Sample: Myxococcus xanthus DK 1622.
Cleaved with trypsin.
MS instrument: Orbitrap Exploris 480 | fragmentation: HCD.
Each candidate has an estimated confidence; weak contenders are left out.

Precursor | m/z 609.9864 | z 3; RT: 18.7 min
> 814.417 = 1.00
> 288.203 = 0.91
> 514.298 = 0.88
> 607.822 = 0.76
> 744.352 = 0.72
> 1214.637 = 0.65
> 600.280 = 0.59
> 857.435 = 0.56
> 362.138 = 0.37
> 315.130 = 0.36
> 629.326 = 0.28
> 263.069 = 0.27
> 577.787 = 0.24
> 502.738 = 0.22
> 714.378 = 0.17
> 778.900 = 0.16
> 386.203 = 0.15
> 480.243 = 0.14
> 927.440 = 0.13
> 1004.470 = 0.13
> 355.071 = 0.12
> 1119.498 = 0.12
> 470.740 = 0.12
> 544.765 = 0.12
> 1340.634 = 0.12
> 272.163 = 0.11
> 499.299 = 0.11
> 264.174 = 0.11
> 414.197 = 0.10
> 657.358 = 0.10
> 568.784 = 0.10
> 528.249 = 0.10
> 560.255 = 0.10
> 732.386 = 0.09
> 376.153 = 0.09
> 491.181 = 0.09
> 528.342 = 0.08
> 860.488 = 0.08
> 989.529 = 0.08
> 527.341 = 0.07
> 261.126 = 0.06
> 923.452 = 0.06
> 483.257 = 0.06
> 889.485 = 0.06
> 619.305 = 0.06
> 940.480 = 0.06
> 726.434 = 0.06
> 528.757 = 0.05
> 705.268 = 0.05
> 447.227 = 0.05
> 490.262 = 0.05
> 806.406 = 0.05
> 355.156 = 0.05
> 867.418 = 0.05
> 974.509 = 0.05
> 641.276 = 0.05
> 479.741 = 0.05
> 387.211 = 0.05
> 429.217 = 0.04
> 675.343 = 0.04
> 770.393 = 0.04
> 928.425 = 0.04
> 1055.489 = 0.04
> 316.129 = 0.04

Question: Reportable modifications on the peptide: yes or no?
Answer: No reportable modification.

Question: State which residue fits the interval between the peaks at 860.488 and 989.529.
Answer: gap=129.041; residue=glutamate (E); residue mass=129.043

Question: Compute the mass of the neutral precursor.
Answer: The neutral mass is 1826.937 Da, from (m/z − 1.00728) × 3.

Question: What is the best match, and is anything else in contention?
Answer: TVAENVPQEKLESDIR (0.99)

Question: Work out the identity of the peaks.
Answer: y2 at 288.203, y4 at 490.262, y5 at 619.305, y6 at 732.386, y7 at 860.488, y8 at 989.529, y10 at 1214.637, y10 2+ at 607.822, y11 2+ at 657.358, y12 2+ at 714.378, y13 2+ at 778.900, y14 2+ at 814.417, b3 at 272.163, y3-NH3 at 386.203, y13-NH3 2+ at 770.393, internal AEN at 315.130, internal VAEN at 414.197, internal PQEK at 483.257
Likely co-fragmented peptide: VDM[+15.9949]LDDPELR, charge 2, m/z 609.79; its peaks: b3 at 362.138, y4 at 514.298, y5 at 629.326, y6 at 744.352, y7 at 857.435, y8 at 1004.470, y9 at 1119.498